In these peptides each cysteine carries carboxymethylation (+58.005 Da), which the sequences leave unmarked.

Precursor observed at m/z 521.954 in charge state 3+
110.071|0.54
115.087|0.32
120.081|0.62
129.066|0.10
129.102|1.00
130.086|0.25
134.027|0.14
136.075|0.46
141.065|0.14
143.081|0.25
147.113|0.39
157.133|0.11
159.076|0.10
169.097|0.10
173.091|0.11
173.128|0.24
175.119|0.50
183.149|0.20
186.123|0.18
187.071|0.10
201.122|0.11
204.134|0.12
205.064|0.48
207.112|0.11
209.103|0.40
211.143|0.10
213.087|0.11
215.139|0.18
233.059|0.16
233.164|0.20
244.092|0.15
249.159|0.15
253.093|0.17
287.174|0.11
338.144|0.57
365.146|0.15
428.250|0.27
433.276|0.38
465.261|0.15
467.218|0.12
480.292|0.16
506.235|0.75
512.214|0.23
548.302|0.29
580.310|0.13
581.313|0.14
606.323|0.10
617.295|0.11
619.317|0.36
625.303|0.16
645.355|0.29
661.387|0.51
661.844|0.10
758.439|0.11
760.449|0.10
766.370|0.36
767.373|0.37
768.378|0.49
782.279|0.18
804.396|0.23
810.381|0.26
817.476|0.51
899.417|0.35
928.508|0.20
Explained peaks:
147.11	y1
433.28	y4
548.30	y5
661.39	y6
760.45	y7
817.48	y8
209.10	b2
338.14	b3
506.24	b5
619.32	b6
804.40	b8
129.10	y1-H2O
130.09	y1-NH3
928.51	y9-NH3
110.07	imm H
Shortlist:
1. AHEPAIQGVLDTGKK - confident
PTMs: none; Chemical formula: C68H114N20O22; Theoretical neutral mass: 1562.8417 Da; Measured neutral mass: 1562.840 Da; Cleavage: one end was not made by the enzyme; Order not shown by the fragments: A1-H2, P4-A5, T12-K14

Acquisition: Species in the dataset: Callithrix jacchus and Mus musculus. Conditions of this sample: health: normal; time: adult; extract: postsynaptic density fraction. The proteins underwent trypsin digestion. The spectra come from Q Exactive HF-X, and fragmentation was by HCD.